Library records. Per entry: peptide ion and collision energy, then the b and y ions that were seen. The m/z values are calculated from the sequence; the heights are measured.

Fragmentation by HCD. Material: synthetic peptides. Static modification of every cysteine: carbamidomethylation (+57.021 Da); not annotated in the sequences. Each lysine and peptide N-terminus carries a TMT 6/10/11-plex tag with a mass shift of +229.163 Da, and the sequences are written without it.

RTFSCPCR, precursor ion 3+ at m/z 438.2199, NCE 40
175.1190:91 (y1)
193.6393:11 (b1++)
216.6048:14 (y3++)
244.1631:7 (b2++)
296.6201:2 (y4++)
317.6974:3 (b3++)
335.1496:13 (y2)
361.2133:12 (b4++)
386.2713:2 (b1)
432.2024:100 (y3)
441.2287:57 (b5++)
489.7551:4 (b6++)
569.7704:10 (b7++)
592.2330:23 (y4)
679.2650:27 (y5)
721.4194:3 (b4)
826.3334:6 (y6)
927.3812:8 (y7)

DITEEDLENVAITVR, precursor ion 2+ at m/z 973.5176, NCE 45
175.1190:31 (y1)
274.1874:4 (y2)
345.1971:100 (b1)
375.2350:4 (y3)
458.2812:13 (b2)
488.3191:2 (y4)
559.3289:10 (b3)
658.4246:2 (y6)
688.3715:10 (b4)
772.4676:3 (y7)
817.4141:4 (b5)
932.4410:20 (b6)
1014.5942:3 (y9)
1045.5251:3 (b7)
1174.5676:2 (b8)
1288.6106:2 (b9)

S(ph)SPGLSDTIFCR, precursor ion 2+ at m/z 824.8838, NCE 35
175.1190:51 (y1)
335.1496:11 (y2)
397.1686:47 (b1)
482.2180:14 (y3)
484.2006:12 (b2)
583.2872:4 (y10++)
595.3021:8 (y4)
638.2748:7 (b4)
696.3497:100 (y5)
751.3589:6 (b5)
898.4088:16 (y7)
953.4178:9 (b7)
1068.5143:10 (y9)
1165.5670:43 (y10)
1167.5496:11 (b9)
1252.5990:19 (y11)